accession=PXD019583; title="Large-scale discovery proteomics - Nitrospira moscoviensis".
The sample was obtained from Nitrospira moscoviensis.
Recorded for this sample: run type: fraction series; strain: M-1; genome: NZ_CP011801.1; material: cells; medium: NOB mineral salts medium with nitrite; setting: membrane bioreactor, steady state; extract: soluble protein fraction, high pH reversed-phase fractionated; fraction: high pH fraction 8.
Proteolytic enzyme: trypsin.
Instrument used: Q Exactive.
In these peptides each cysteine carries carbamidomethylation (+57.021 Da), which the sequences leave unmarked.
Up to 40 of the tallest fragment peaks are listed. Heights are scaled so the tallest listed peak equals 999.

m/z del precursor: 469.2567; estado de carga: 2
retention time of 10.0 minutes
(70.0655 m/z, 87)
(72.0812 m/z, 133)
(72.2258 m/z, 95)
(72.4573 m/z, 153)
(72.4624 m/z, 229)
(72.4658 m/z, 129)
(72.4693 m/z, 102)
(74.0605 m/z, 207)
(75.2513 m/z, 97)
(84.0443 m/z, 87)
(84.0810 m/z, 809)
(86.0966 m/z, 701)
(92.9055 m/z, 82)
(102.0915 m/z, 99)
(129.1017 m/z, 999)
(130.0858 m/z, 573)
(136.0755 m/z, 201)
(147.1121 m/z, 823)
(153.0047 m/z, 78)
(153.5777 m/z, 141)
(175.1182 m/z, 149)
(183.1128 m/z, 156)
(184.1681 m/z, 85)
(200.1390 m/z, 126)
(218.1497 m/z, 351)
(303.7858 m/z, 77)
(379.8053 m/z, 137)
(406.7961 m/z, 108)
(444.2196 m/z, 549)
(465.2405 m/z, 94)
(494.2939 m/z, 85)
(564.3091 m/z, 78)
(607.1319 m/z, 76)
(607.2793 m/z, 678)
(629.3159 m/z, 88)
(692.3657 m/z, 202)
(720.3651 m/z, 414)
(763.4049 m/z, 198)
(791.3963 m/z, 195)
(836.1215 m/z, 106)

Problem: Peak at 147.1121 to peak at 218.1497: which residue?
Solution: The residue mass of alanine (A) is 71.0371, which matches the gap of 71.0376.

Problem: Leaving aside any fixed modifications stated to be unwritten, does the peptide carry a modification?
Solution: No, none.

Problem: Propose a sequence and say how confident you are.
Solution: TRADYLAK
Conf.: confident, 99%

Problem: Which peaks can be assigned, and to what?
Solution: 74.0605 = a1; 84.0810 = immonium K-NH3; 86.0966 = immonium L/I; 129.1017 = y1-H2O; 130.0858 = y1-NH3; 136.0755 = immonium Y; 147.1121 = y1; 200.1390 = y2-H2O; 218.1497 = y2; 444.2196 = b4; 494.2939 = y4; 607.2793 = b5; 692.3657 = a6; 720.3651 = b6; 763.4049 = a7; 791.3963 = b7

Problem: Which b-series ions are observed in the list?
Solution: b4, b5, b6 and b7.

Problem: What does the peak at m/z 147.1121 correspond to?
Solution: It is y1 at m/z 147.1121: the last residue (K), charge 1+.